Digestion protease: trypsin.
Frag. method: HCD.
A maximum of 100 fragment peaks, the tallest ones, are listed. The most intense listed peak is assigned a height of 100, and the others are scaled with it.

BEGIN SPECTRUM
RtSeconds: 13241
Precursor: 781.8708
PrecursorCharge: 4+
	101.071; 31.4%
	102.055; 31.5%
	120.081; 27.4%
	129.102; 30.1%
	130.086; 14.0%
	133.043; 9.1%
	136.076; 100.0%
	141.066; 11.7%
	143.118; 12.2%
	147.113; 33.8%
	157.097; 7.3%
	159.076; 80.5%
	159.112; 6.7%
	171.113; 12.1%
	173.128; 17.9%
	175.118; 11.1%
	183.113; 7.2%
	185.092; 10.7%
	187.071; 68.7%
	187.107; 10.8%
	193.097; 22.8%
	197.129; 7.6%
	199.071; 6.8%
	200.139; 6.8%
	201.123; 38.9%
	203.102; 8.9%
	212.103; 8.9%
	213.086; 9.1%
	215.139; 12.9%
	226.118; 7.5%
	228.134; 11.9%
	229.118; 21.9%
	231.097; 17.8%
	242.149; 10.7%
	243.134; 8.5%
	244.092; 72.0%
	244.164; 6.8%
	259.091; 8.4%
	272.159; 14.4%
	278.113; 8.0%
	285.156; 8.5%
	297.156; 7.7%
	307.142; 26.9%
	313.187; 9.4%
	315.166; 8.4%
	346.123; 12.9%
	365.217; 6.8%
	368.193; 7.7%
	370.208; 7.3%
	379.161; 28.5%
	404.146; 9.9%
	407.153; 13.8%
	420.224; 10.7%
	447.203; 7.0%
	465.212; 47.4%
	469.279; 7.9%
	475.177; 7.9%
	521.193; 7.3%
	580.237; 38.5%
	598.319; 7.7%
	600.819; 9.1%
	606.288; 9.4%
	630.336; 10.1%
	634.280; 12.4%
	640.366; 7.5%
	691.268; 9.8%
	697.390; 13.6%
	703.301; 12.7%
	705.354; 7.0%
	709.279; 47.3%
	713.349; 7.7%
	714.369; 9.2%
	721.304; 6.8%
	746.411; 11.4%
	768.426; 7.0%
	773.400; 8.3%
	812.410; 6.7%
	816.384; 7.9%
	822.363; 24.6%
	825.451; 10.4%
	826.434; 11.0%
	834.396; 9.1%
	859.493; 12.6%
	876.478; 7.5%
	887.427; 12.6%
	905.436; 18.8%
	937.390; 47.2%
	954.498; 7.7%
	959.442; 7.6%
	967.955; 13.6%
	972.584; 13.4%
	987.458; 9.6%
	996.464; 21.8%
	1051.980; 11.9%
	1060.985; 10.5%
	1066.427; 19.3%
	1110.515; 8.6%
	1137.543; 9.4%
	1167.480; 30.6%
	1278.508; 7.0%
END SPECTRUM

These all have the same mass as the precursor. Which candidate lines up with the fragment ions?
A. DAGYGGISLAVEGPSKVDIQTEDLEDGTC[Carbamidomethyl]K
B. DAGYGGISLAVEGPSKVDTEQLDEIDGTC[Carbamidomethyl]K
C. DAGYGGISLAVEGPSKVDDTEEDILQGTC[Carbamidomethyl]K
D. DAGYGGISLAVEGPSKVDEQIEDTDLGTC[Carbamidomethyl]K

Best fit: A

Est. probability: 99%
Fragment assignments: 101.071 (Imm-Q) | 102.055 (Imm-E) | 129.102 (y1-H2O) | 130.086 (y1-NH3) | 133.043 (Imm-C(cam)) | 136.076 (Imm-Y) | 143.118 (GI-CO internal) | 147.113 (y1) | 157.097 (PS-CO internal) | 159.076 (a2) | 171.113 (GI internal) | 173.128 (IS-CO internal) | 183.113 (IS-H2O internal) | 185.092 (PS internal) | 187.071 (b2) | 201.123 (IS internal) | 203.102 (TE-CO internal) | 213.086 (TE-H2O internal) | 215.139 (LE-CO internal) | 228.134 (GGI internal) | 229.118 (VE internal) | 231.097 (TE internal) | 242.149 (IQ internal) | 243.134 (LE internal) | 244.092 (b3) | 272.159 (SLA internal) | 278.113 (GYG internal) | 307.142 (y2) | 313.187 (PSK internal) | 315.166 (GGIS internal) | 346.123 (TED internal) | 370.208 (GPSK internal) | 379.161 (a4) | 407.153 (b4) | 447.203 (y4-H2O) | 465.212 (y4) | 521.193 (b6) | 580.237 (y5) | 606.288 (a7) | 634.280 (b7) | 640.366 (PSKVDI internal) | 691.268 (y6-H2O) | 703.301 (b8-H2O) | 709.279 (y6) | 721.304 (b8) | 816.384 (b9-H2O) | 822.363 (y7) | 834.396 (b9) | 887.427 (b10-H2O) | 905.436 (b10) | 937.390 (y8) | 959.442 (y17-NH3++) | 967.955 (y17++) | 987.458 (y18-H2O++) | 996.464 (y18++) | 1051.980 (y19-H2O++) | 1060.985 (y19++) | 1066.427 (y9) | 1110.515 (y20++) | 1167.480 (y10) | 1278.508 (y11-NH3)